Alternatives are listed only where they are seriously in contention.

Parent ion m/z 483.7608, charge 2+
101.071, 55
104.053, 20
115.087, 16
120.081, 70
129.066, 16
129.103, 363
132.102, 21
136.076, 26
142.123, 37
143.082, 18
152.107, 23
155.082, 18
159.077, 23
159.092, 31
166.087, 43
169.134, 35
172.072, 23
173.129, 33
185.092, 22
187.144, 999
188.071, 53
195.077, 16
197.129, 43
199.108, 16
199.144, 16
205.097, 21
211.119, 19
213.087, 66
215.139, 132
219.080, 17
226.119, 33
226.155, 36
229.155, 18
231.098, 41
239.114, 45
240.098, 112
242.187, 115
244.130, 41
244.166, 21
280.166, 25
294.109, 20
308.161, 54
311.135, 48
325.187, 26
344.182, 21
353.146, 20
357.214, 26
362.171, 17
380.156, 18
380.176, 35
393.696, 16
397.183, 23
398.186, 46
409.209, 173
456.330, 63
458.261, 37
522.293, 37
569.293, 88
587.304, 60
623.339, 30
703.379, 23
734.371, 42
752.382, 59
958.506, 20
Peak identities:
m/z 120.081: imm F
m/z 166.087: y1+
m/z 187.144: a2+
m/z 197.129: b2-H2O+
m/z 213.087: internal ET-H2O
m/z 215.139: b2+
m/z 231.098: internal ET
m/z 242.187: internal LK
m/z 244.130: internal KD
m/z 344.182: b3+
m/z 357.214: internal LKD
m/z 409.209: y3+
m/z 458.261: internal TLKD
m/z 522.293: y4+
m/z 623.339: y5+
m/z 734.371: y6-H2O+
m/z 752.382: y6+
Peptide call: TIETLKDF (99%)
Molecular formula: C44H71N9O15
Error: +0.1 ppm
Bonds covered: 5 of 7
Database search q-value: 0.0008
Measured neutral mass: 965.507 Da
Order not shown by the fragments: T1-I2, K6-D7

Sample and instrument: The sample analysed here came from Caenorhabditis elegans. Sample details: strain: syp-4::ha(ie29); gfp::cosa-1(meIs8); genotype: HA-tagged SYP-4, GFP-tagged COSA-1; material: meiotic nuclei from germline; time: young adult (48 hours after L1); medium: peptone-enriched nematode growth medium with E. coli OP50; treatment: bait: anti-HA antibody (SYP-4::HA); extract: anti-HA immunoprecipitation, in-gel digestion. For digestion, chymotrypsin was used.